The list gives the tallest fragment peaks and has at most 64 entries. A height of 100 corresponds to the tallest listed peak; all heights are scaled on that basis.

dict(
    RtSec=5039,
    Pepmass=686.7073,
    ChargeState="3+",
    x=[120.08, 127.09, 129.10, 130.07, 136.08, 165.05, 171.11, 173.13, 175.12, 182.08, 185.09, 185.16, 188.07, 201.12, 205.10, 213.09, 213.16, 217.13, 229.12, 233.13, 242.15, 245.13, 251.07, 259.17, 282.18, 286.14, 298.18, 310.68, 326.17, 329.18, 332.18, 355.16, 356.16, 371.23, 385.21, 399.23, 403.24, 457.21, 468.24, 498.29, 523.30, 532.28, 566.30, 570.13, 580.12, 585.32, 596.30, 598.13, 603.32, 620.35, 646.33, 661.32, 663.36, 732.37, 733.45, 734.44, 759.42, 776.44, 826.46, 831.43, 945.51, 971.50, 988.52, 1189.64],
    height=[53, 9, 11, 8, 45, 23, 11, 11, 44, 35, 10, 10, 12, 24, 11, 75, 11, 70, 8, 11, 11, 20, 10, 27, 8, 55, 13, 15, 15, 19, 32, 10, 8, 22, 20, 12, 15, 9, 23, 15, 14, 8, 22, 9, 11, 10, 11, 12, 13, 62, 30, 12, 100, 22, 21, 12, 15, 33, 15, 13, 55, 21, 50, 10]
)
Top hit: IGDIVSLQPFPDIPYGK[Carbamyl]R, probability 90%
Calculated mass: 2057.0946 Da; Precursor mass error: +2.7 ppm; Cleavages seen: 12 of 17; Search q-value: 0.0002; Source protein: Cell division cycle protein 48 (PTSG_01991, F2TZJ8); Organism: Salpingoeca rosetta; Measured neutral mass: 2057.100 Da; Residues whose order the peaks leave open: I1-G2, L7-Q8, P9-F10, P11-D12, G16-K17
Assigned peaks: y5 663.36 | internal PD 213.09 | internal PF-CO 217.13 | b3 286.14 | imm(F) 120.08 | y8 988.52 | imm(Y) 136.08 | y1 175.12 | y6 776.44 | y5^2 332.18 | y5-NH3 646.33 | internal SL 201.12 | a4 371.23 | y4 566.30 | y8-NH3 971.50 | internal PF 245.13 | internal GDIV 385.21 | internal SLQ 329.18 | y6-NH3 759.42 | b8 826.46 | y3 403.24 | internal PDI 326.17 | b5 498.29 | b4 399.23 | internal IV 213.16 | b2 171.11 | internal LQ 242.15 | internal SL-CO 173.13 | b6 585.32 | internal PD-CO 185.09 | internal IV-CO 185.16 | internal PFPD 457.21 | internal DI 229.12

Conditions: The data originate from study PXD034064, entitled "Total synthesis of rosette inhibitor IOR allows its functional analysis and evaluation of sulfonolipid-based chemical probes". Photoaffinity probe (7.5 µM) labelling with UV crosslinking, then click chemistry to biotin-TAMRA. Streptavidin enrichment with on-bead trypsin/Lys-C digestion, or in-gel digestion. Nano-LC on a 50 cm C18 column, DDA on Q Exactive Plus/HF. Cleaved with trypsin.